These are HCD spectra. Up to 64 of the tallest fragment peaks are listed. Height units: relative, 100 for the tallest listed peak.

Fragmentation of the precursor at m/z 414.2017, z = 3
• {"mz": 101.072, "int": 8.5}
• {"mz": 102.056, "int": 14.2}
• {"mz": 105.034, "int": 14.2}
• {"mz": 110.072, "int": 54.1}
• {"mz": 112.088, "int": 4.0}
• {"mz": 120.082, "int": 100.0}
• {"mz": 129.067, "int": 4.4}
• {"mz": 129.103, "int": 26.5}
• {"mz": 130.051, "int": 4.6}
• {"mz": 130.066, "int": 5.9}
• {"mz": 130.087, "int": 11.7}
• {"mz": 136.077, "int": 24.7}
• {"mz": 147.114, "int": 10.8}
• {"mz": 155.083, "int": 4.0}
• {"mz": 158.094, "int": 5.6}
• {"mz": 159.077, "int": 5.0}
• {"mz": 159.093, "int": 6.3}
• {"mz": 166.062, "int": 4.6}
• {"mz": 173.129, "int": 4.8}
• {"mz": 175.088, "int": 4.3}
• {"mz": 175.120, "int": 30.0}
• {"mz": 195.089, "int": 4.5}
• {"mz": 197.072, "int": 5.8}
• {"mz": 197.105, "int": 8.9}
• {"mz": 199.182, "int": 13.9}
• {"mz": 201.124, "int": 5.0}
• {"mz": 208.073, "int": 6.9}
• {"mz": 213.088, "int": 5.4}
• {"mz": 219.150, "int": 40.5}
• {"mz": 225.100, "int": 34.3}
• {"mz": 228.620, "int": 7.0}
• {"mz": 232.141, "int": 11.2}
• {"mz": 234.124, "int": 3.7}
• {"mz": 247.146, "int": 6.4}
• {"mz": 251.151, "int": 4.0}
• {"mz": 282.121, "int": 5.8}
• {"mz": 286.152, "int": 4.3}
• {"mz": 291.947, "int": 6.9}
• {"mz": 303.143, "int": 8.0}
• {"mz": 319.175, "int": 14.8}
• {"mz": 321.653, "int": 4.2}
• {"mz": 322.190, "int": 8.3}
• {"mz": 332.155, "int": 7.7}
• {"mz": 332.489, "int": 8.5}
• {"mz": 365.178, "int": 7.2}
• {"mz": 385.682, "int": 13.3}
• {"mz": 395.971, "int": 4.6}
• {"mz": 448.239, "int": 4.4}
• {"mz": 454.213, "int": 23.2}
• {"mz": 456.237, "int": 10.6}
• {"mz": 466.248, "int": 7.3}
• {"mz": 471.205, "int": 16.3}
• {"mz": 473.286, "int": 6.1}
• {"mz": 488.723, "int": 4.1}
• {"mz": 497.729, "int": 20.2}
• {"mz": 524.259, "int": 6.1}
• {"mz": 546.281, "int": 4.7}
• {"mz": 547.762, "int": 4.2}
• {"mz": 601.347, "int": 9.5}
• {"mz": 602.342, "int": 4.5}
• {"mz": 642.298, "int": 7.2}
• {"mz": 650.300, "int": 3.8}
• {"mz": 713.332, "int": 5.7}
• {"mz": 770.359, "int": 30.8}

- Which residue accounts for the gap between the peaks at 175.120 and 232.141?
  Spacing 57.021 -> glycine (G), residue mass 57.021.

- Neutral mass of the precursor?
  Taking the proton mass 1.00728 off the m/z and then multiplying by 3 gives 1239.583 Da.

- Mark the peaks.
  int GA-CO = 101.07 | imm E = 102.06 | imm H = 110.07 | imm R-NH3 = 112.09 | imm F = 120.08 | int GA = 129.07 | y1-NH3 = 158.09 | y1 = 175.12 | int HG = 195.09 | int SH-CO = 197.11 | a2 = 219.15 | int SH = 225.10 | y4^2 = 228.62 | y2 = 232.14 | b2 = 247.15 | int SHG = 282.12 | y9^3 = 303.14 | y3 = 319.18 | y6^2 = 321.65 | y10^3 = 332.16 | y10^3 isotope = 332.49 | y11^3 = 365.18 | y8^2 = 385.68 | y9^2 = 454.21 | y4 = 456.24 | y10-H2O^2 = 488.72 | y10^2 = 497.73 | y6 = 642.30 | y7 = 713.33 | y8 = 770.36

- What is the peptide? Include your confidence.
  FVSHGAGEHSGR 0.99